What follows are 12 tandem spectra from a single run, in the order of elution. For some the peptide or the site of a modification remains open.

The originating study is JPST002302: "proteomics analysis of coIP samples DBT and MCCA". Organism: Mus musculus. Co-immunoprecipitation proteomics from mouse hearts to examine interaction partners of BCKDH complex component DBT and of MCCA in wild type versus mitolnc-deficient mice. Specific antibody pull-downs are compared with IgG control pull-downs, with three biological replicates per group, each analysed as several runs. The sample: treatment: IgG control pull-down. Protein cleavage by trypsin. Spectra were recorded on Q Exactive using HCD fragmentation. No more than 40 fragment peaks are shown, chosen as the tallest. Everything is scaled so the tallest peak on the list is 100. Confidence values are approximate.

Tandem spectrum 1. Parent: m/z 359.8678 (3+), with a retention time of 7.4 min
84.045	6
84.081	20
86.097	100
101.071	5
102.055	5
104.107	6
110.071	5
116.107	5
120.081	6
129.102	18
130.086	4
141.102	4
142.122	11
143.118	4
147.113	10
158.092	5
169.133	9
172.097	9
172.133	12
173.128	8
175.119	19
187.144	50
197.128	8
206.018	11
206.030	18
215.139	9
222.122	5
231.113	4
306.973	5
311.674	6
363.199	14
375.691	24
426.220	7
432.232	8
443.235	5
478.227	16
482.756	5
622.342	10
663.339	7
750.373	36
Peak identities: y1 175.119, y3 363.199, y4 478.227, y5 663.339, y6 750.373, y6++ 375.691, y7++ 432.232, y8++ 482.756, b2 215.139, y1-NH3 158.092, b2-H2O 197.128, b8-H2O++ 443.235, a2 187.144, immonium L/I 86.097
Call: LTISK[Carbamidomethyl]DTSR, probability 0.75

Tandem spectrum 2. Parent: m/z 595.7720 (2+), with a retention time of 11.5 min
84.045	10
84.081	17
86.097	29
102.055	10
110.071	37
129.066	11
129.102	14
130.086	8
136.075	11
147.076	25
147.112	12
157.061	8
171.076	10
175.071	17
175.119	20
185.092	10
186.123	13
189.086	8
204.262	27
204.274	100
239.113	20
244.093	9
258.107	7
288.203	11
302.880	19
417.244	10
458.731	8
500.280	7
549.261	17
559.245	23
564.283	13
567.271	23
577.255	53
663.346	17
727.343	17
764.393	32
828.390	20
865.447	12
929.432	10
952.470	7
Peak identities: y1 175.119, y2 288.203, y3 417.244, y4 564.283, y5 727.343, y6 828.390, y7 929.432, b2 175.071, y4-CH4SO 500.280, y5-CH4SO 663.346, y6-CH4SO 764.393, y8-CH4SO 952.470, b2-H2O 157.061, b3-H2O 244.093, a2 147.076, immonium E-H2O 84.045, immonium L/I 86.097, immonium E 102.055, immonium Y 136.075
Call: SSSTTYM[Oxidation]ELR, probability 0.75

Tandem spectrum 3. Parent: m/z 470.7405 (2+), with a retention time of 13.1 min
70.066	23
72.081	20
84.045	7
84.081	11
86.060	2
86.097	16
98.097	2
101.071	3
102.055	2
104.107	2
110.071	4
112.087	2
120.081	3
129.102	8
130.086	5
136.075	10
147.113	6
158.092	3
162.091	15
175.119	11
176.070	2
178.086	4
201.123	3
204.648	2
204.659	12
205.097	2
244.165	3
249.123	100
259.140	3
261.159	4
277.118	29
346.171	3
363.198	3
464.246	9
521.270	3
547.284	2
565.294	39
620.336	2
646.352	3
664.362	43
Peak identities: y1 175.119, y3 363.198, y4 464.246, y5 565.294, y6 664.362, b2 277.118, y1-NH3 158.092, y2-NH3 259.140, y3-NH3 346.171, y5-H2O 547.284, y6-H2O 646.352, a1 86.060, a2 249.123, internal VT 201.123, immonium V 72.081, immonium R-NH3 112.087, immonium Y 136.075
Call: [Delta:H(2)C(2)]-SYVTTSTR, probability 0.80

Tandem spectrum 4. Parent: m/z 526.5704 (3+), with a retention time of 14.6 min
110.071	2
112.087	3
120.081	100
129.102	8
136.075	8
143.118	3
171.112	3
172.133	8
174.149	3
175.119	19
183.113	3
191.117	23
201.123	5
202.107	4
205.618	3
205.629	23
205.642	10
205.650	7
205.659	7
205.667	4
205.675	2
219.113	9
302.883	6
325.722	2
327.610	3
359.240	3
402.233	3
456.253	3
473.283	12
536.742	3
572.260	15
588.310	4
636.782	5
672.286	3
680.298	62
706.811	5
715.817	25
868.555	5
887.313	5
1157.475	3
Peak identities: none
Call: no reliable match

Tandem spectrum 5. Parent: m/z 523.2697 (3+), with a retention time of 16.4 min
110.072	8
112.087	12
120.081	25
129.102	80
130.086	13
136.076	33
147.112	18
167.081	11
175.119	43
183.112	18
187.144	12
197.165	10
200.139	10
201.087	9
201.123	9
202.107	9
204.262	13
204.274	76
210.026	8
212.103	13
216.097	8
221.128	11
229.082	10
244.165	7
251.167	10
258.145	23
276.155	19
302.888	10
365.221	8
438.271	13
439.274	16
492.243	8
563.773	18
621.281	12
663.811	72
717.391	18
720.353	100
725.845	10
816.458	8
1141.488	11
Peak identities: y1 175.119, y4 492.243, y5 621.281, y11++ 663.811, y12++ 720.353, immonium R-NH3 112.087
Call: KLAEQELIETSER with a sodium ion in place of a proton (+21.982 Da) (unlocalised), probability 0.40 / KHLSSSSRGSHQEK, probability 0.20

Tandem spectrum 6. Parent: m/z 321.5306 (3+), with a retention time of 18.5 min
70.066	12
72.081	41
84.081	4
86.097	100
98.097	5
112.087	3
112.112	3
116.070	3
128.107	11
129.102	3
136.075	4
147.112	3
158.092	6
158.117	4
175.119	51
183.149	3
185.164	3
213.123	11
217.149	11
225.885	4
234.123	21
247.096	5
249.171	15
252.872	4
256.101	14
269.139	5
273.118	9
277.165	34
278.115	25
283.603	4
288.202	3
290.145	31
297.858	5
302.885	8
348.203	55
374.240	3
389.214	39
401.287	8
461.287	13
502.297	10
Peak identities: y1 175.119, y2 290.145, y3 389.214, y4 502.297, b2 277.165, b3 348.203, b4 461.287, y1-NH3 158.092, y2-NH3 273.118, a1 112.112, a2 249.171, immonium V 72.081, immonium L/I 86.097, immonium R-NH3 112.087
Call: [Delta:H(2)C(2)]-IHALLVDR, probability 0.90

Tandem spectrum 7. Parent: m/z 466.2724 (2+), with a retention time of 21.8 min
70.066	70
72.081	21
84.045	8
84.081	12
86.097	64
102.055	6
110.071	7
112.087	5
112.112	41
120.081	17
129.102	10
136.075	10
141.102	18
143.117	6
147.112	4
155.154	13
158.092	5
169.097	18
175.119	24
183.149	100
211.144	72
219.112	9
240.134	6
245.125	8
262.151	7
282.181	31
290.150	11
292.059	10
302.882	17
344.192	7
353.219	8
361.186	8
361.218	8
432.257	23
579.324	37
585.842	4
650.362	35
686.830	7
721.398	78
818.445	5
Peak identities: y1 175.119, y2 262.151, y3 361.218, y4 432.257, y5 579.324, y6 650.362, y7 721.398, b2 211.144, b3 282.181, b4 353.219, y1-NH3 158.092, y2-NH3 245.125, y3-NH3 344.192, a1 112.112, a2 183.149, internal AF 219.112, internal AAF 290.150, internal AAAF 361.186, immonium V 72.081, immonium L/I 86.097, immonium R-NH3 112.087, immonium F 120.081
Call: [Delta:H(2)C(2)]-LAAAFAVSR, probability 0.80

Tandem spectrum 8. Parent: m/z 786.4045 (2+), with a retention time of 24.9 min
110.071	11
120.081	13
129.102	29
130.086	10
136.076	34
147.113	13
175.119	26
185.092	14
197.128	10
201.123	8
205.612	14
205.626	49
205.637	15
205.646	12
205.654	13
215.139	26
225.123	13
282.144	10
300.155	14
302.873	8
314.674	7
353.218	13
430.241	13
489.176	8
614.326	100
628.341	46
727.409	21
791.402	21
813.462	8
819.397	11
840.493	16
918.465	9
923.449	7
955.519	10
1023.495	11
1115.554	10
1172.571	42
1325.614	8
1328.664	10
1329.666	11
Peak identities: y1 175.119, y4 430.241, y6 614.326, y7 727.409, y8 840.493, y9 955.519, y10 1115.554, y11 1172.571, y13 1328.664, b3 300.155, b2-H2O 225.123, b3-H2O 282.144, a2 215.139, internal PS 185.092, y13 M+1 1329.666
Call: EIGVGC[Carbamidomethyl]DLLPSPTGR via the M+1 peak, probability 0.99

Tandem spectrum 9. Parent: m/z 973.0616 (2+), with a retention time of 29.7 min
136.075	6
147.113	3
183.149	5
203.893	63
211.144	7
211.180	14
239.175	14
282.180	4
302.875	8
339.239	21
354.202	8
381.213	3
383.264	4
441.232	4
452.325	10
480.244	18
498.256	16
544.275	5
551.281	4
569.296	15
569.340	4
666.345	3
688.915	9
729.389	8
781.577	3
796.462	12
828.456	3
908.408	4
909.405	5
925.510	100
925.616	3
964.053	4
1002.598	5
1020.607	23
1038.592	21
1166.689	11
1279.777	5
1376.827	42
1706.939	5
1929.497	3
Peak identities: y7 729.389, y8 828.456, y9 925.510, y10 1038.592, y11 1166.689, y12 1279.777, y13 1376.827, y13++ 688.915, y16++ 796.462, y17 1706.939, b2 239.175, b3 354.202, b4 441.232, b5 498.256, b6 569.296, b7 666.345, b10 1020.607, b5-H2O 480.244, b6-H2O 551.281, b10-H2O 1002.598, a2 211.180, p-H2O++ 964.053, internal PI-CO 183.149, internal PI 211.144, internal API 282.180, internal PIK 339.239, internal PIKI 452.325
Call: [Delta:H(2)C(2)]-VLDSGAPIKIPVGPETLGR, probability 0.75

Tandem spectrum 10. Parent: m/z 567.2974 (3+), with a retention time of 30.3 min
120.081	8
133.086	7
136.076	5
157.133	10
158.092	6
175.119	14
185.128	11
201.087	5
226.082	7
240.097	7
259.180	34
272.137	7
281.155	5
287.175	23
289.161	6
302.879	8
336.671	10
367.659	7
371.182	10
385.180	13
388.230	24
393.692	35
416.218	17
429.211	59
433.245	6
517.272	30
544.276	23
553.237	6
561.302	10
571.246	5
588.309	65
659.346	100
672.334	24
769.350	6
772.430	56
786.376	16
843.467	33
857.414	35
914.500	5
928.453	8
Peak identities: y1 175.119, y2 289.161, y3 388.230, y4 517.272, y5 588.309, y6 659.346, y7 772.430, y8 843.467, y9 914.500, b2 287.175, b3 416.218, b4 544.276, b5 672.334, b6 786.376, b7 857.414, b8 928.453, y1-NH3 158.092, y2-NH3 272.137, b6-NH3 769.350, a2 259.180, internal AL-CO 157.133, internal AL 185.128, internal AE 201.087, internal QNAA 385.180, immonium F 120.081
Call: [Delta:H(2)C(2)]-FLEQQNAALAAEVNR, probability 0.75

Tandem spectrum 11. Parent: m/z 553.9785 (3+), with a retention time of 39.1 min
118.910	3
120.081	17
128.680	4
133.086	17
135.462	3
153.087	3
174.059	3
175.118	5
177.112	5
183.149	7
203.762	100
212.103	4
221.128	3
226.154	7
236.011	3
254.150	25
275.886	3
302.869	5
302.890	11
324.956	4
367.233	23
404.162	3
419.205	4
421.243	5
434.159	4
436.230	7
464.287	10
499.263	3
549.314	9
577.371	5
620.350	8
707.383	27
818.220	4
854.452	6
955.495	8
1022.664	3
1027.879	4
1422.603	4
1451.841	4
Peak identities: y1 175.118, y3 436.230, y4 549.314, y5 620.350, y6 707.383, y7 854.452, y8 955.495, b2 254.150, b3 367.233, b4 464.287, b5 577.371, y3-NH3 419.205, a2 226.154, immonium F 120.081
Call: [Delta:H(2)C(2)]-INLPIQTFSALNFR, probability 0.90

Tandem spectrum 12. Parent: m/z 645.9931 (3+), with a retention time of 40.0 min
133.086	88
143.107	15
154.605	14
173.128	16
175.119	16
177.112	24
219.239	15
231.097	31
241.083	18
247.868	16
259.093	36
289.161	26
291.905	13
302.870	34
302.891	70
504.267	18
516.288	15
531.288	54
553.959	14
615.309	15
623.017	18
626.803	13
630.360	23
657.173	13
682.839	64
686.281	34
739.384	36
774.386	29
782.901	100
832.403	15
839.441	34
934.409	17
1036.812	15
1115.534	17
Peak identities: y1 175.119, y2 289.161, y4 531.288, y5 630.360, y11++ 682.839, y12++ 739.384, y13++ 782.901, y14++ 839.441, b2 259.093, y13-NH3++ 774.386, b2-H2O 241.083, a2 231.097
Call: EEISLLEDLNQVIENR plus a sodium ion in place of a proton (+21.982 Da), site not determined, probability 0.90